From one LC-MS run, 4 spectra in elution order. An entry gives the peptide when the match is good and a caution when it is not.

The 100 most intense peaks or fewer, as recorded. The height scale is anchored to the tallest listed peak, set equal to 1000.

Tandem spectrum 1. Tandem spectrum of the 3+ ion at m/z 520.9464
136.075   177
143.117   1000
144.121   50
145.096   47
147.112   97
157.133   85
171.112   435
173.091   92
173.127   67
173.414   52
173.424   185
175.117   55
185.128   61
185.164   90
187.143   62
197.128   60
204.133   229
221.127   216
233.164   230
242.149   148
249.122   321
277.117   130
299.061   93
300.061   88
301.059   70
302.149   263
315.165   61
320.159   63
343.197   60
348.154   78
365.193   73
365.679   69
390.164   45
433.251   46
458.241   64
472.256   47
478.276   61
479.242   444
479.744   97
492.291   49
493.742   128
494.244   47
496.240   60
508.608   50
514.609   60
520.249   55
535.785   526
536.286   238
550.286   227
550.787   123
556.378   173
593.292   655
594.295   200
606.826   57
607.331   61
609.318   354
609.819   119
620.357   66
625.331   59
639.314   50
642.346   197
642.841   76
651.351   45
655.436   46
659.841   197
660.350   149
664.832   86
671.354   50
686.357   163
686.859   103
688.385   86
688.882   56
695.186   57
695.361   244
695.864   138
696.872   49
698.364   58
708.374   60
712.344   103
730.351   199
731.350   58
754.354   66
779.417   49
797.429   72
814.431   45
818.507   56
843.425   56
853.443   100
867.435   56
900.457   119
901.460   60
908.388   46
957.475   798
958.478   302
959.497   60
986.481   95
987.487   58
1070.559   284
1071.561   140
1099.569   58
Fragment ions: 147.112: y1 +K, 204.133: y2 +G, 496.240: y4 +YE, 593.292: y5 +P, 730.351: y6 +H, 365.679: y6++, 843.425: y7 +I, 900.457: y8 +G, 957.475: y9 +G, 479.242: y9++, 1070.559: y10 +I, 535.785: y10++, 609.318: y11++ +F, 659.841: y12++ +T, 695.361: y13++ +A, 171.112: b2 +GL, 242.149: b3 +A, 343.197: b4 +T, 315.165: y3-H2O, 712.344: y6-H2O, 686.357: y13-H2O++, 472.256: b5-H2O, 143.117: a2, 514.609: parent-H2O+++, 145.096: internal AT-CO, 157.133: internal LA-CO, 173.091: internal AT, 185.128: internal LA, 221.127: internal TF-CO, 249.122: internal TF, 302.149: internal ATF-H2O, 320.159: internal ATF, 365.193: internal GGIH, 390.164: internal PYE, 136.075: imm. Y, 144.121: a2 isotope, 479.744: y9++ isotope, 536.286: y10++ isotope, 594.295: y5 isotope, 609.819: y11++ isotope, 686.859: y13-H2O++ isotope, 695.864: y13++ isotope, 731.350: y6 isotope, 901.460: y8 isotope, 958.478: y9 isotope, 1071.561: y10 isotope
First choice: GLATFIGGIHPYEGK selected as M+1
Probability correct: 0.99
Could also be: nothing close
Molecular formula: C73H110N18O20

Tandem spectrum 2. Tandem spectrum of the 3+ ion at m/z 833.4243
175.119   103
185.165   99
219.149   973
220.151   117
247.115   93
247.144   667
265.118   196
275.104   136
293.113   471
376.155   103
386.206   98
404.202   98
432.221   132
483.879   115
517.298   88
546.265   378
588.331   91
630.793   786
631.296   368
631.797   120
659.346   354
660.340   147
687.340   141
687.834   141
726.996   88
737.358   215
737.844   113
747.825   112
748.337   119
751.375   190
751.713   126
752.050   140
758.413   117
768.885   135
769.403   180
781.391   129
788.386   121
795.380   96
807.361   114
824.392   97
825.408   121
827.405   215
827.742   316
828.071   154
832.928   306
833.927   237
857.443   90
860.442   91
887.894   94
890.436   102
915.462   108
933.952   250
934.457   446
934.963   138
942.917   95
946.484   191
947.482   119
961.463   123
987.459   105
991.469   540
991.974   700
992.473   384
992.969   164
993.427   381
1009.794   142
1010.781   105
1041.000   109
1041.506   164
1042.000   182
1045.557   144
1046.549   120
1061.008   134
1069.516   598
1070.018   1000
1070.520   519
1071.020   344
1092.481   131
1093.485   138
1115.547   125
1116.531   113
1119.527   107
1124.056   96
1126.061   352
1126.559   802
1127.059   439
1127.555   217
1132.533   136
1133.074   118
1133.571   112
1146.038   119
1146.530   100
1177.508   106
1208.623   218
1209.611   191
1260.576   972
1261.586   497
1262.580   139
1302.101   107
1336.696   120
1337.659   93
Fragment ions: 517.298: y4, 588.331: y5 +A, 946.484: y8 +DDK, 1045.557: y9 +V, 1208.623: y10 +Y, 1336.696: y11 +Q, 768.885: y13++ +SL, 890.436: y15++ +DQ, 933.952: y16++ +S, 991.469: y17++ +D, 1041.000: y18++ +V, 1069.516: y19++ +G, 1126.061: y20++ +I, 247.144: b2 +FV, 961.463: b9, 386.206: y3-H2O, 660.340: y11-NH3++, 1061.008: y19-NH3++, 219.149: a2, 827.405: parent-NH3+++, 220.151: a2 isotope, 827.742: parent-NH3+++ isotope, 828.071: parent-NH3+++ 2nd isotope, 934.457: y16++ isotope, 934.963: y16++ 2nd isotope, 947.482: y8 isotope, 991.974: y17++ isotope, 992.473: y17++ 2nd isotope, 992.969: y17++ 3rd isotope, 1041.506: y18++ isotope, 1042.000: y18++ 2nd isotope, 1070.018: y19++ isotope, 1070.520: y19++ 2nd isotope, 1071.020: y19++ 3rd isotope, 1126.559: y20++ isotope, 1127.059: y20++ 2nd isotope, 1127.555: y20++ 3rd isotope
First choice: FVIGVDSDQSLQYVDDKAIQEK selected as M+1
Probability correct: 0.99
Could also be: nothing close
Molecular formula: C110H173N27O39; Species: Enterocloster hominis

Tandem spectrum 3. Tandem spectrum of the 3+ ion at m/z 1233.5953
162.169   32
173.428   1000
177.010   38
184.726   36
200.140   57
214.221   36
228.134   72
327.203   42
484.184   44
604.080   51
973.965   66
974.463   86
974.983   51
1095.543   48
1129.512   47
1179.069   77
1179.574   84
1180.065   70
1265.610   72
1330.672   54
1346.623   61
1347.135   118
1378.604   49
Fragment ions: 973.965: y17++, 1179.069: y21++, 228.134: b2 +NI, 327.203: b3 +V, 1346.623: b25++, 200.140: a2, 974.463: y17++ isotope, 1179.574: y21++ isotope, 1347.135: b25++ isotope
First choice: NIVFSSSATVYGDPAEIPITENC[+58.0055]PKGEITNPYGR selected as M+1
Probability correct: 0.60
Could also be: something unlisted, probability 0.40

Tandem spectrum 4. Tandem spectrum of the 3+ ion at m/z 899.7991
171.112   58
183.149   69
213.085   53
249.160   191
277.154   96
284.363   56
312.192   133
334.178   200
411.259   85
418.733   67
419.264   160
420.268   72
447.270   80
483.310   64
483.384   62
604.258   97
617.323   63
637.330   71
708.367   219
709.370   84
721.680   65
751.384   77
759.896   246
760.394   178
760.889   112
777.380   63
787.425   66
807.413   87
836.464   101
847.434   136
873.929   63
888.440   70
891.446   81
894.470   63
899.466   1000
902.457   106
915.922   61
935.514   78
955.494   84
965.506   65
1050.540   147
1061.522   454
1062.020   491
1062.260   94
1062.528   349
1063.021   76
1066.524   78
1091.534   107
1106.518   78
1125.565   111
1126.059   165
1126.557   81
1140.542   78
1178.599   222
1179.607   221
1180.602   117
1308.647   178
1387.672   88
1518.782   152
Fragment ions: 637.330: y5, 708.367: y6 +A, 836.464: y7 +K, 418.733: y7++, 935.514: y8 +V, 1050.540: y9 +D, 1308.647: y11 +EE, 1518.782: y13 +PI, 759.896: y13++, 955.494: y16++ +LYD, 1061.522: y18++ +PD, 1125.565: y19++ +K, 807.413: y21+++ +GI, 277.154: b2 +YI, 334.178: b3 +G, 787.425: b7, 1178.599: b10 +LYD, 751.384: y13-NH3++, 249.160: a2, 899.466: parent+++, 171.112: internal IG, 213.085: internal PD, 604.258: internal PDLYD, 709.370: y6 isotope, 760.394: y13++ isotope, 1062.020: y18++ isotope, 1062.528: y18++ 2nd isotope, 1063.021: y18++ 3rd isotope, 1126.059: y19++ isotope, 1126.557: y19++ 2nd isotope, 1179.607: b10 isotope, 1180.602: b10 2nd isotope
First choice: YIGIKPDLYDPIEEDVKAYLRGE selected as M+1
Probability correct: 0.99
Could also be: nothing close
Molecular formula: C124H190N28O39; Species: Enterocloster hominis

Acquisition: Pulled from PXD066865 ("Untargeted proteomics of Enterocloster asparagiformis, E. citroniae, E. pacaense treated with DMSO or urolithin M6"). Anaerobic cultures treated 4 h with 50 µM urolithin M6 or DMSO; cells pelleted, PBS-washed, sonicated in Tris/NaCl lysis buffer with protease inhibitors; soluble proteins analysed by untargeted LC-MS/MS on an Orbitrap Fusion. The sample: material: cell lysate; treatment: vehicle (DMSO); time: 4 h. The digestion used trypsin. The measurements were made on Orbitrap Fusion.